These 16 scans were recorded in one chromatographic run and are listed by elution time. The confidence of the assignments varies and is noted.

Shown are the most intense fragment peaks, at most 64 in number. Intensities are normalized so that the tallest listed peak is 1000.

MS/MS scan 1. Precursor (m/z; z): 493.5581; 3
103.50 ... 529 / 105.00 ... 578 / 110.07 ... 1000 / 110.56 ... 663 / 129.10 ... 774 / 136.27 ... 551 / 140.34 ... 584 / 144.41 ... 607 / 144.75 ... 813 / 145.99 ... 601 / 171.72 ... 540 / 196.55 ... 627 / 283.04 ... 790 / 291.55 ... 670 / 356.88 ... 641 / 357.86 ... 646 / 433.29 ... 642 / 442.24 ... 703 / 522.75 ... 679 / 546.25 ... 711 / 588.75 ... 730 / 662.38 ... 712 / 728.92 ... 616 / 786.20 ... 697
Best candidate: KC[Carbamidomethyl]VNTFGSFMC[Carbamidomethyl]K
Match confidence: 0.60
Identified fragments:
103.50 ... 529 "unknown" / 105.00 ... 578 "unknown" / 110.07 ... 1000 "unknown" / 110.56 ... 663 "unknown" / 129.10 ... 774 "y1-H2O" / 136.27 ... 551 "unknown" / 140.34 ... 584 "unknown" / 144.41 ... 607 "unknown" / 144.75 ... 813 "unknown" / 145.99 ... 601 "unknown" / 171.72 ... 540 "unknown" / 196.55 ... 627 "unknown" / 283.04 ... 790 "unknown" / 291.55 ... 670 "unknown" / 356.88 ... 641 "unknown" / 357.86 ... 646 "unknown" / 433.29 ... 642 "unknown" / 442.24 ... 703 "unknown" / 522.75 ... 679 "unknown" / 546.25 ... 711 "y9++" / 588.75 ... 730 "unknown" / 662.38 ... 712 "unknown" / 728.92 ... 616 "unknown" / 786.20 ... 697 "unknown"

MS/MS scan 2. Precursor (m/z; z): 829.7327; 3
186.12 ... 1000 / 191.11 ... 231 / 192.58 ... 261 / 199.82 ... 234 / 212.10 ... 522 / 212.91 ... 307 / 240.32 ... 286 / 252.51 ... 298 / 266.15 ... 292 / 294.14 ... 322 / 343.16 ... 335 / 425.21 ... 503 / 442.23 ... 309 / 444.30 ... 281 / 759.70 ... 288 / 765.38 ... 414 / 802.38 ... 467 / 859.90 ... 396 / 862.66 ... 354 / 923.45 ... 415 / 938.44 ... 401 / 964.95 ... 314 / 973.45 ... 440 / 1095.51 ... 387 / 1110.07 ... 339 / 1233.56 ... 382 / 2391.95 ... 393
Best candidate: NVQTVAGVDVGTNHGDYSNDVVAR
Match confidence: 0.90
Error: -0.9 ppm; Order taken from the database: N1-V5, A6-V8, V10-H14, G15-D16, Y17-N19, V21-R24
Identified fragments:
186.12 ... 1000 "a2" / 191.11 ... 231 "unknown" / 192.58 ... 261 "unknown" / 199.82 ... 234 "unknown" / 212.10 ... 522 "unknown" / 212.91 ... 307 "unknown" / 240.32 ... 286 "unknown" / 252.51 ... 298 "unknown" / 266.15 ... 292 "unknown" / 294.14 ... 322 "unknown" / 343.16 ... 335 "int(AGVD)" / 425.21 ... 503 "b4-H2O" / 442.23 ... 309 "unknown" / 444.30 ... 281 "y4" / 759.70 ... 288 "unknown" / 765.38 ... 414 "unknown" / 802.38 ... 467 "y15++" / 859.90 ... 396 "y16++" / 862.66 ... 354 "unknown" / 923.45 ... 415 "y8" / 938.44 ... 401 "unknown" / 964.95 ... 314 "b19++" / 973.45 ... 440 "y19++" / 1095.51 ... 387 "y10" / 1110.07 ... 339 "unknown" / 1233.56 ... 382 "unknown" / 2391.95 ... 393 "unknown"

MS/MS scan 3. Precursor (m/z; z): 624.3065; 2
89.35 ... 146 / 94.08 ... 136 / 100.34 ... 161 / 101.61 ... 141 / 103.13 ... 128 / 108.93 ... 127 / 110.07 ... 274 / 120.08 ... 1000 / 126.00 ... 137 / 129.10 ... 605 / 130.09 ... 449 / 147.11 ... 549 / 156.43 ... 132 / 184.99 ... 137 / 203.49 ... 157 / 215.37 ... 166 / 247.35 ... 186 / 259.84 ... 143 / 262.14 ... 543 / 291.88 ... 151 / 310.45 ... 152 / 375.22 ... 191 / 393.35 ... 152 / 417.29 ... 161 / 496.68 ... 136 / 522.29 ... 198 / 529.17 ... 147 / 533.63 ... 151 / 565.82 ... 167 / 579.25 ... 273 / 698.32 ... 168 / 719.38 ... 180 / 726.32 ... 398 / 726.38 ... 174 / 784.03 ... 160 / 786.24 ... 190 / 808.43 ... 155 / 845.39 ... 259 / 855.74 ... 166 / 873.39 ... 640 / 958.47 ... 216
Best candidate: RSDYGFFIDK
Match confidence: 0.99
Error: +0.2 ppm; Order taken from the database: R1-Y4
Identified fragments:
89.35 ... 146 "unknown" / 94.08 ... 136 "unknown" / 100.34 ... 161 "unknown" / 101.61 ... 141 "unknown" / 103.13 ... 128 "unknown" / 108.93 ... 127 "unknown" / 110.07 ... 274 "unknown" / 120.08 ... 1000 "Imm-F" / 126.00 ... 137 "unknown" / 129.10 ... 605 "y1-H2O" / 130.09 ... 449 "y1-NH3" / 147.11 ... 549 "y1" / 156.43 ... 132 "unknown" / 184.99 ... 137 "unknown" / 203.49 ... 157 "unknown" / 215.37 ... 166 "unknown" / 247.35 ... 186 "unknown" / 259.84 ... 143 "unknown" / 262.14 ... 543 "y2" / 291.88 ... 151 "unknown" / 310.45 ... 152 "unknown" / 375.22 ... 191 "y3" / 393.35 ... 152 "unknown" / 417.29 ... 161 "unknown" / 496.68 ... 136 "unknown" / 522.29 ... 198 "y4" / 529.17 ... 147 "unknown" / 533.63 ... 151 "unknown" / 565.82 ... 167 "unknown" / 579.25 ... 273 "b5" / 698.32 ... 168 "a6" / 719.38 ... 180 "unknown" / 726.32 ... 398 "b6" / 726.38 ... 174 "y6" / 784.03 ... 160 "unknown" / 786.24 ... 190 "unknown" / 808.43 ... 155 "unknown" / 845.39 ... 259 "a7" / 855.74 ... 166 "unknown" / 873.39 ... 640 "b7" / 958.47 ... 216 "unknown"

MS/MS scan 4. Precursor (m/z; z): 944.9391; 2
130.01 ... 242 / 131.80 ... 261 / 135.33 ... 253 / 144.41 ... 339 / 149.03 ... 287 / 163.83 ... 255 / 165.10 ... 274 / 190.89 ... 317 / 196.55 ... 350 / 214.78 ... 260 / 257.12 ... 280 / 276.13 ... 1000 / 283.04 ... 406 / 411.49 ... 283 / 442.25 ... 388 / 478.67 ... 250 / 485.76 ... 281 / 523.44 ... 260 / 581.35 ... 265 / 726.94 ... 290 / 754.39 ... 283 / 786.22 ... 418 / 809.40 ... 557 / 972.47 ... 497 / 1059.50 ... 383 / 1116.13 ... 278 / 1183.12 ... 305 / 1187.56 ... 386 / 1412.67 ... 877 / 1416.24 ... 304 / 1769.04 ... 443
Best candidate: FQSNPQQSYSAEFEVK
Match confidence: 0.90
Error: -0.1 ppm; Order taken from the database: F1-Q2, S3-N4, P5-Q6, S10-K16
Identified fragments:
130.01 ... 242 "unknown" / 131.80 ... 261 "unknown" / 135.33 ... 253 "unknown" / 144.41 ... 339 "unknown" / 149.03 ... 287 "unknown" / 163.83 ... 255 "unknown" / 165.10 ... 274 "unknown" / 190.89 ... 317 "unknown" / 196.55 ... 350 "unknown" / 214.78 ... 260 "unknown" / 257.12 ... 280 "unknown" / 276.13 ... 1000 "b2" / 283.04 ... 406 "unknown" / 411.49 ... 283 "unknown" / 442.25 ... 388 "unknown" / 478.67 ... 250 "unknown" / 485.76 ... 281 "unknown" / 523.44 ... 260 "unknown" / 581.35 ... 265 "unknown" / 726.94 ... 290 "unknown" / 754.39 ... 283 "unknown" / 786.22 ... 418 "unknown" / 809.40 ... 557 "y7" / 972.47 ... 497 "y8" / 1059.50 ... 383 "y9" / 1116.13 ... 278 "unknown" / 1183.12 ... 305 "unknown" / 1187.56 ... 386 "y10" / 1412.67 ... 877 "y12" / 1416.24 ... 304 "unknown" / 1769.04 ... 443 "unknown"

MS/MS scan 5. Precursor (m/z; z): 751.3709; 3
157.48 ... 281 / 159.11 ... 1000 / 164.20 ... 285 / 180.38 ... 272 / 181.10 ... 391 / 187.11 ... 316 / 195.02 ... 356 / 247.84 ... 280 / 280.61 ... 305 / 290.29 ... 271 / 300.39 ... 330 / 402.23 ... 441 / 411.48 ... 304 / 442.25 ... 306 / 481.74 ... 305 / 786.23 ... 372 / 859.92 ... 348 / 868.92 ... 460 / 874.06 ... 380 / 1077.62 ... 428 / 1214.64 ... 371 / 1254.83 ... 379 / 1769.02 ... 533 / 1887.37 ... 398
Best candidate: SVSEIEENGDDFKVTVTTGPK
Match confidence: 0.60
Identified fragments:
157.48 ... 281 "unknown" / 159.11 ... 1000 "a2" / 164.20 ... 285 "unknown" / 180.38 ... 272 "unknown" / 181.10 ... 391 "unknown" / 187.11 ... 316 "b2" / 195.02 ... 356 "unknown" / 247.84 ... 280 "unknown" / 280.61 ... 305 "unknown" / 290.29 ... 271 "unknown" / 300.39 ... 330 "unknown" / 402.23 ... 441 "y4" / 411.48 ... 304 "unknown" / 442.25 ... 306 "unknown" / 481.74 ... 305 "unknown" / 786.23 ... 372 "unknown" / 859.92 ... 348 "y16-H2O++" / 868.92 ... 460 "y16++" / 874.06 ... 380 "unknown" / 1077.62 ... 428 "y10" / 1214.64 ... 371 "unknown" / 1254.83 ... 379 "unknown" / 1769.02 ... 533 "unknown" / 1887.37 ... 398 "unknown"

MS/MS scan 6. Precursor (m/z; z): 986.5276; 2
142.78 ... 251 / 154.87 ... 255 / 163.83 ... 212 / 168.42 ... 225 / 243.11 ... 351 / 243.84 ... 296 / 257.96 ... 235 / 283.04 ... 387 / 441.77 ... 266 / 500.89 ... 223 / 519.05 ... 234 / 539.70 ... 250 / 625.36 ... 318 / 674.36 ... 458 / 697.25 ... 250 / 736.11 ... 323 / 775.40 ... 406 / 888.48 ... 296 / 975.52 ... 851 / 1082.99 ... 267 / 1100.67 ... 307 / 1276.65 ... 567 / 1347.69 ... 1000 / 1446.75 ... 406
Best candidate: LVANQVASDVSLTGGSAVQR
Match confidence: 0.90
Error: +1.1 ppm; Order taken from the database: L1-Q5, S8-V10, G14-R20
Identified fragments:
142.78 ... 251 "unknown" / 154.87 ... 255 "unknown" / 163.83 ... 212 "unknown" / 168.42 ... 225 "unknown" / 243.11 ... 351 "int(NQ)" / 243.84 ... 296 "unknown" / 257.96 ... 235 "unknown" / 283.04 ... 387 "unknown" / 441.77 ... 266 "unknown" / 500.89 ... 223 "unknown" / 519.05 ... 234 "unknown" / 539.70 ... 250 "unknown" / 625.36 ... 318 "b6" / 674.36 ... 458 "y7" / 697.25 ... 250 "unknown" / 736.11 ... 323 "unknown" / 775.40 ... 406 "y8" / 888.48 ... 296 "y9" / 975.52 ... 851 "y10" / 1082.99 ... 267 "unknown" / 1100.67 ... 307 "unknown" / 1276.65 ... 567 "y13" / 1347.69 ... 1000 "y14" / 1446.75 ... 406 "y15"

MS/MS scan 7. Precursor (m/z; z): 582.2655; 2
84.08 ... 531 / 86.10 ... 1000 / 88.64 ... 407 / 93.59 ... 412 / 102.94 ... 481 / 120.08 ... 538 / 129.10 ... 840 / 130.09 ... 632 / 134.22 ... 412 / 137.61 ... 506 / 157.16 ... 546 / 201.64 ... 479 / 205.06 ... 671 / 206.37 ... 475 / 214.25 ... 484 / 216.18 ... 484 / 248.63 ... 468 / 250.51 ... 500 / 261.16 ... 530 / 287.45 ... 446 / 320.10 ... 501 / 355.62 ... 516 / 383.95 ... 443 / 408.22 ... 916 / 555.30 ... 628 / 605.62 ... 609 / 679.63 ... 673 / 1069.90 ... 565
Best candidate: M[Oxidation]GMSSVFFNK
Match confidence: 0.85
Error: +1.2 ppm; Order taken from the database: M1-G2, M3-V6, N9-K10
Identified fragments:
84.08 ... 531 "Imm-K-NH3" / 86.10 ... 1000 "unknown" / 88.64 ... 407 "unknown" / 93.59 ... 412 "unknown" / 102.94 ... 481 "unknown" / 120.08 ... 538 "Imm-F" / 129.10 ... 840 "y1-H2O" / 130.09 ... 632 "y1-NH3" / 134.22 ... 412 "unknown" / 137.61 ... 506 "unknown" / 157.16 ... 546 "unknown" / 201.64 ... 479 "unknown" / 205.06 ... 671 "b2" / 206.37 ... 475 "unknown" / 214.25 ... 484 "unknown" / 216.18 ... 484 "unknown" / 248.63 ... 468 "unknown" / 250.51 ... 500 "unknown" / 261.16 ... 530 "y2" / 287.45 ... 446 "unknown" / 320.10 ... 501 "unknown" / 355.62 ... 516 "unknown" / 383.95 ... 443 "unknown" / 408.22 ... 916 "y3" / 555.30 ... 628 "y4" / 605.62 ... 609 "unknown" / 679.63 ... 673 "unknown" / 1069.90 ... 565 "unknown"

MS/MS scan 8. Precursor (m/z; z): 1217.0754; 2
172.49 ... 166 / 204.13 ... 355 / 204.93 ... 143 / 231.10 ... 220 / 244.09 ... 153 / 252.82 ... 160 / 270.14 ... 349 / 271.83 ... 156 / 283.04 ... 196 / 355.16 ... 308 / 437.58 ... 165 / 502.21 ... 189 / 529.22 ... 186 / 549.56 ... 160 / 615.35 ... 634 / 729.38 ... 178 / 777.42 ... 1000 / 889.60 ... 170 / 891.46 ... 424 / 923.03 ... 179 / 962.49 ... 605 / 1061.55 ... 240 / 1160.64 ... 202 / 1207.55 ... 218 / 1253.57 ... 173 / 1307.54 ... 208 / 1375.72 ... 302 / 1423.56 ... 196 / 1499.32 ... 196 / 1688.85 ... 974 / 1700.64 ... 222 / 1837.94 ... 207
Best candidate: AAETEDQPTDSQVVANPEQYIK
Match confidence: 0.90
Error: +0.8 ppm; Order taken from the database: A1-E5, D6-Q7, P8-D10, S11-Q12, P17-K22
Identified fragments:
172.49 ... 166 "unknown" / 204.13 ... 355 "unknown" / 204.93 ... 143 "unknown" / 231.10 ... 220 "int(ET)" / 244.09 ... 153 "int(DQ)" / 252.82 ... 160 "unknown" / 270.14 ... 349 "unknown" / 271.83 ... 156 "unknown" / 283.04 ... 196 "unknown" / 355.16 ... 308 "b4-H2O" / 437.58 ... 165 "unknown" / 502.21 ... 189 "b5" / 529.22 ... 186 "int(PTDSQ)" / 549.56 ... 160 "unknown" / 615.35 ... 634 "unknown" / 729.38 ... 178 "unknown" / 777.42 ... 1000 "y6" / 889.60 ... 170 "unknown" / 891.46 ... 424 "y7" / 923.03 ... 179 "unknown" / 962.49 ... 605 "y8" / 1061.55 ... 240 "y9" / 1160.64 ... 202 "y10" / 1207.55 ... 218 "unknown" / 1253.57 ... 173 "unknown" / 1307.54 ... 208 "unknown" / 1375.72 ... 302 "y12" / 1423.56 ... 196 "unknown" / 1499.32 ... 196 "unknown" / 1688.85 ... 974 "y15" / 1700.64 ... 222 "unknown" / 1837.94 ... 207 "unknown"

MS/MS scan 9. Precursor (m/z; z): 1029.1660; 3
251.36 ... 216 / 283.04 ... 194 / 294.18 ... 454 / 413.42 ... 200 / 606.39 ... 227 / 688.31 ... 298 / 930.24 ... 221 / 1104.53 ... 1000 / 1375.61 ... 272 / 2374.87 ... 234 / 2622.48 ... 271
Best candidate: SVDYPRDPTTNEITAAIHPQLQDNDFK
Match confidence: 0.60
Identified fragments:
251.36 ... 216 "unknown" / 283.04 ... 194 "unknown" / 294.18 ... 454 "y2" / 413.42 ... 200 "unknown" / 606.39 ... 227 "unknown" / 688.31 ... 298 "b12++" / 930.24 ... 221 "unknown" / 1104.53 ... 1000 "y9" / 1375.61 ... 272 "b12" / 2374.87 ... 234 "unknown" / 2622.48 ... 271 "unknown"

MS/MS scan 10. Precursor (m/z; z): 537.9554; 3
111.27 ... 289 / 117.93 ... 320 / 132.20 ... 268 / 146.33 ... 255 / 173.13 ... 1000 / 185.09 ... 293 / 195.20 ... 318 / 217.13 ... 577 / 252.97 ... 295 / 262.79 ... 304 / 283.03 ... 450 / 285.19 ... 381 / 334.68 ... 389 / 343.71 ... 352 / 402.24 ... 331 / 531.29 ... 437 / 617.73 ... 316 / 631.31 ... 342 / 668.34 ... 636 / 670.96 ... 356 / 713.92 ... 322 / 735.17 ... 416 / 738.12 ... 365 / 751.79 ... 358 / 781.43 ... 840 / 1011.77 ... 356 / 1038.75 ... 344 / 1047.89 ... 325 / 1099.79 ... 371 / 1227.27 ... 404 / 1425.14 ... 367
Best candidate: SLPFTDAVIHEVQR
Match confidence: 0.85
Alternatives: SLPFTDAVLHEVQR (0.05)
Error: +1.7 ppm; Order taken from the database: S1-V8, V12-R14
Identified fragments for the leading candidate:
111.27 ... 289 "unknown" / 117.93 ... 320 "unknown" / 132.20 ... 268 "unknown" / 146.33 ... 255 "unknown" / 173.13 ... 1000 "a2" / 185.09 ... 293 "unknown" / 195.20 ... 318 "unknown" / 217.13 ... 577 "unknown" / 252.97 ... 295 "unknown" / 262.79 ... 304 "unknown" / 283.03 ... 450 "unknown" / 285.19 ... 381 "unknown" / 334.68 ... 389 "y5++" / 343.71 ... 352 "unknown" / 402.24 ... 331 "y3" / 531.29 ... 437 "y4" / 617.73 ... 316 "unknown" / 631.31 ... 342 "unknown" / 668.34 ... 636 "y5" / 670.96 ... 356 "unknown" / 713.92 ... 322 "unknown" / 735.17 ... 416 "unknown" / 738.12 ... 365 "unknown" / 751.79 ... 358 "unknown" / 781.43 ... 840 "y6" / 1011.77 ... 356 "unknown" / 1038.75 ... 344 "unknown" / 1047.89 ... 325 "unknown" / 1099.79 ... 371 "unknown" / 1227.27 ... 404 "unknown" / 1425.14 ... 367 "unknown"

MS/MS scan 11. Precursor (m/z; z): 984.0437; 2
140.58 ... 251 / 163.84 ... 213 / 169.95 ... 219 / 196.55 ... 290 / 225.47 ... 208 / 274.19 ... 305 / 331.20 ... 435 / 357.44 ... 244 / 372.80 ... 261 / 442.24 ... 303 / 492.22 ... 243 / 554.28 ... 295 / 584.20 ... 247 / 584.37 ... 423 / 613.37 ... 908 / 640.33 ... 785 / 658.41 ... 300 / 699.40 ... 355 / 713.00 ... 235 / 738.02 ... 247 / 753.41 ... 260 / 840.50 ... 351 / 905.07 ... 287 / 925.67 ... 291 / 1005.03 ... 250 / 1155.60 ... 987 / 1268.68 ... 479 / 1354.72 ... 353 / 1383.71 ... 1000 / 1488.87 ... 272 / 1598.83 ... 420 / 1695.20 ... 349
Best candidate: KLQTLDLGEEGGIPLEVR
Match confidence: 0.90
Error: -0.3 ppm; Order taken from the database: K1-L5, G8-E10, G11-I13, P14-E16, V17-R18
Identified fragments:
140.58 ... 251 "unknown" / 163.84 ... 213 "unknown" / 169.95 ... 219 "unknown" / 196.55 ... 290 "unknown" / 225.47 ... 208 "unknown" / 274.19 ... 305 "y2" / 331.20 ... 435 "unknown" / 357.44 ... 244 "unknown" / 372.80 ... 261 "unknown" / 442.24 ... 303 "unknown" / 492.22 ... 243 "unknown" / 554.28 ... 295 "unknown" / 584.20 ... 247 "unknown" / 584.37 ... 423 "b5" / 613.37 ... 908 "y5" / 640.33 ... 785 "unknown" / 658.41 ... 300 "unknown" / 699.40 ... 355 "b6" / 713.00 ... 235 "unknown" / 738.02 ... 247 "unknown" / 753.41 ... 260 "unknown" / 840.50 ... 351 "y8" / 905.07 ... 287 "unknown" / 925.67 ... 291 "unknown" / 1005.03 ... 250 "unknown" / 1155.60 ... 987 "y11" / 1268.68 ... 479 "y12" / 1354.72 ... 353 "b13" / 1383.71 ... 1000 "y13" / 1488.87 ... 272 "unknown" / 1598.83 ... 420 "unknown" / 1695.20 ... 349 "unknown"

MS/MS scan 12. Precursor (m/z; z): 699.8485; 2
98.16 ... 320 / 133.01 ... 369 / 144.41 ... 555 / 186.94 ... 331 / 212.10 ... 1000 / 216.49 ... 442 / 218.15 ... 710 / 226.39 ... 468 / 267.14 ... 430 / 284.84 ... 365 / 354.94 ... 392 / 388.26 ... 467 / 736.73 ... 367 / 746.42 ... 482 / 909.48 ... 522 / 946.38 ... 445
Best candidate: GGPMFYAGMVGLAK
Match confidence: 0.90
Error: -0.8 ppm; Order taken from the database: G1-P3, M4-F5, A7-V10, G11-L12, A13-K14
Identified fragments:
98.16 ... 320 "unknown" / 133.01 ... 369 "unknown" / 144.41 ... 555 "unknown" / 186.94 ... 331 "unknown" / 212.10 ... 1000 "b3" / 216.49 ... 442 "unknown" / 218.15 ... 710 "y2" / 226.39 ... 468 "unknown" / 267.14 ... 430 "unknown" / 284.84 ... 365 "unknown" / 354.94 ... 392 "unknown" / 388.26 ... 467 "y4" / 736.73 ... 367 "unknown" / 746.42 ... 482 "y8" / 909.48 ... 522 "y9" / 946.38 ... 445 "unknown"

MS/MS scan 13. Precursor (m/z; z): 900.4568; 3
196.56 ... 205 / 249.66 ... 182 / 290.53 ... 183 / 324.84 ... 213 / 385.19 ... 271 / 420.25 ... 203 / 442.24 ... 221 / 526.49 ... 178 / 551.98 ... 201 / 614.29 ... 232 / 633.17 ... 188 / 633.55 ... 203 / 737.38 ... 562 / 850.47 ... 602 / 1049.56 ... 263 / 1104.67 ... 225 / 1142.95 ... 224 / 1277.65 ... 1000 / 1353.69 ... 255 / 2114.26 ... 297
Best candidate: GGGNVVFVSSVAGYQPMQALGPYSVSK
Match confidence: 0.60
Identified fragments:
196.56 ... 205 "unknown" / 249.66 ... 182 "unknown" / 290.53 ... 183 "unknown" / 324.84 ... 213 "unknown" / 385.19 ... 271 "b5" / 420.25 ... 203 "y4" / 442.24 ... 221 "unknown" / 526.49 ... 178 "unknown" / 551.98 ... 201 "unknown" / 614.29 ... 232 "b7-NH3" / 633.17 ... 188 "unknown" / 633.55 ... 203 "unknown" / 737.38 ... 562 "y7" / 850.47 ... 602 "y8" / 1049.56 ... 263 "y10" / 1104.67 ... 225 "unknown" / 1142.95 ... 224 "unknown" / 1277.65 ... 1000 "y12" / 1353.69 ... 255 "unknown" / 2114.26 ... 297 "unknown"

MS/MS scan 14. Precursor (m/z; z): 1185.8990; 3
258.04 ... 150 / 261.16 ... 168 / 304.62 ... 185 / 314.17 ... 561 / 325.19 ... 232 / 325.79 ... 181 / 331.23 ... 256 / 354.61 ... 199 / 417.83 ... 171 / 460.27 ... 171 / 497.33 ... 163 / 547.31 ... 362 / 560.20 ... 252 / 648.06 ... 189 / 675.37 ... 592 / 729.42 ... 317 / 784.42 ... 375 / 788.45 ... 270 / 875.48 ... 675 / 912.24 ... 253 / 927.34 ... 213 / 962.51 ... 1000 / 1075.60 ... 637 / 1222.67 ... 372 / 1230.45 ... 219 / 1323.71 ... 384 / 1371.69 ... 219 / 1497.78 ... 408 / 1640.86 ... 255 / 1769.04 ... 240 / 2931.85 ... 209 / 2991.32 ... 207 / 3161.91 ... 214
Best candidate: IAELQTQLTEDEPMDTDQSSTFLSSIQSEIAK
Match confidence: 0.90
Error: -2.0 ppm; Order taken from the database: I1-E3, L4-Q7, L8-Q18, I30-K32
Identified fragments:
258.04 ... 150 "unknown" / 261.16 ... 168 "int(FL)" / 304.62 ... 185 "unknown" / 314.17 ... 561 "b3" / 325.19 ... 232 "unknown" / 325.79 ... 181 "unknown" / 331.23 ... 256 "y3" / 354.61 ... 199 "unknown" / 417.83 ... 171 "unknown" / 460.27 ... 171 "y4" / 497.33 ... 163 "unknown" / 547.31 ... 362 "y5" / 560.20 ... 252 "int(PMDTD)" / 648.06 ... 189 "unknown" / 675.37 ... 592 "y6" / 729.42 ... 317 "unknown" / 784.42 ... 375 "b7" / 788.45 ... 270 "y7" / 875.48 ... 675 "y8" / 912.24 ... 253 "unknown" / 927.34 ... 213 "unknown" / 962.51 ... 1000 "y9" / 1075.60 ... 637 "y10" / 1222.67 ... 372 "y11" / 1230.45 ... 219 "unknown" / 1323.71 ... 384 "y12" / 1371.69 ... 219 "unknown" / 1497.78 ... 408 "y14" / 1640.86 ... 255 "unknown" / 1769.04 ... 240 "unknown" / 2931.85 ... 209 "unknown" / 2991.32 ... 207 "unknown" / 3161.91 ... 214 "unknown"

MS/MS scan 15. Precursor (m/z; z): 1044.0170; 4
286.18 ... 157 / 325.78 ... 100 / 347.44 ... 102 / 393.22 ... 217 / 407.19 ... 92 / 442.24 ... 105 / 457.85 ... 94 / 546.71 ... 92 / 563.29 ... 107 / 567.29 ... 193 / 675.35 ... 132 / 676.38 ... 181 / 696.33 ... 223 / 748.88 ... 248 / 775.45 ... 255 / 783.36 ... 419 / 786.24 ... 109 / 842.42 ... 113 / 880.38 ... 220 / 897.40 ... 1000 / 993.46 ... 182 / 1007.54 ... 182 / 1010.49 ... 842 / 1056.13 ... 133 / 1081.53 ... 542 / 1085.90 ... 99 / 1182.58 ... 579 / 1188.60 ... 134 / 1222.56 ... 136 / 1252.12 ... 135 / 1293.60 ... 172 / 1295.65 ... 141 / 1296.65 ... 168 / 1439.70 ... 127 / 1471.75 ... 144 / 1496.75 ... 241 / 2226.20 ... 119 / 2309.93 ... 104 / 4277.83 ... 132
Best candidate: AALPSHVVTMLDNFPTNLHPMSQFSAAITALNSESSFAR
Match confidence: 0.90
Error: -1.7 ppm; Order taken from the database: A1-V7, T9-M10, L11-N13, P15-A27, F37-R39
Identified fragments:
286.18 ... 157 "int(AIT)" / 325.78 ... 100 "unknown" / 347.44 ... 102 "unknown" / 393.22 ... 217 "y3" / 407.19 ... 92 "unknown" / 442.24 ... 105 "unknown" / 457.85 ... 94 "unknown" / 546.71 ... 92 "unknown" / 563.29 ... 107 "int(PTNLH)" / 567.29 ... 193 "y5" / 675.35 ... 132 "b13++" / 676.38 ... 181 "b7" / 696.33 ... 223 "y6" / 748.88 ... 248 "b14++" / 775.45 ... 255 "b8" / 783.36 ... 419 "y7" / 786.24 ... 109 "unknown" / 842.42 ... 113 "unknown" / 880.38 ... 220 "y8-NH3" / 897.40 ... 1000 "y8" / 993.46 ... 182 "y9-NH3" / 1007.54 ... 182 "b10" / 1010.49 ... 842 "y9" / 1056.13 ... 133 "unknown" / 1081.53 ... 542 "y10" / 1085.90 ... 99 "unknown" / 1182.58 ... 579 "y11" / 1188.60 ... 134 "unknown" / 1222.56 ... 136 "unknown" / 1252.12 ... 135 "unknown" / 1293.60 ... 172 "unknown" / 1295.65 ... 141 "y12" / 1296.65 ... 168 "y12 13C" / 1439.70 ... 127 "b27++" / 1471.75 ... 144 "unknown" / 1496.75 ... 241 "b14" / 2226.20 ... 119 "unknown" / 2309.93 ... 104 "unknown" / 4277.83 ... 132 "unknown"

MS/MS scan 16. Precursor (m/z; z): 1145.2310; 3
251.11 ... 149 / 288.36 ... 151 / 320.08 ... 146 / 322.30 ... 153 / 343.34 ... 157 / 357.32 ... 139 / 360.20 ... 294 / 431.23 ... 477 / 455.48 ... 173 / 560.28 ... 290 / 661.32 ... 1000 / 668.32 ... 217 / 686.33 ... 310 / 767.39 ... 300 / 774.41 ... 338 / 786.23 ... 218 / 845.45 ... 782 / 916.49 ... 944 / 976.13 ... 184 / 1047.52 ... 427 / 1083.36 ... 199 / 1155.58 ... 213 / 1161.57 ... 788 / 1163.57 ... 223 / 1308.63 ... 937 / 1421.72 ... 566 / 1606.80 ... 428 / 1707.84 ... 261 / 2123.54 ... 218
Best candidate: EGESIAVVMLSGVQYYTGQLFNMAAITEAGQR
Match confidence: 0.90
Error: +0.5 ppm; Order taken from the database: E1-V7, V8-Y16, G18-Q19, G30-R32
Identified fragments:
251.11 ... 149 "unknown" / 288.36 ... 151 "unknown" / 320.08 ... 146 "unknown" / 322.30 ... 153 "unknown" / 343.34 ... 157 "unknown" / 357.32 ... 139 "unknown" / 360.20 ... 294 "y3" / 431.23 ... 477 "y4" / 455.48 ... 173 "unknown" / 560.28 ... 290 "y5" / 661.32 ... 1000 "y6" / 668.32 ... 217 "b7-H2O" / 686.33 ... 310 "b7" / 767.39 ... 300 "b8-H2O" / 774.41 ... 338 "y7" / 786.23 ... 218 "unknown" / 845.45 ... 782 "y8" / 916.49 ... 944 "y9" / 976.13 ... 184 "unknown" / 1047.52 ... 427 "y10" / 1083.36 ... 199 "unknown" / 1155.58 ... 213 "b12-H2O" / 1161.57 ... 788 "y11" / 1163.57 ... 223 "unknown" / 1308.63 ... 937 "y12" / 1421.72 ... 566 "y13" / 1606.80 ... 428 "y15" / 1707.84 ... 261 "y16" / 2123.54 ... 218 "unknown"

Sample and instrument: Sample species: Sparus aurata. Enzymatic digestion was performed using trypsin. Acquired on Q Exactive.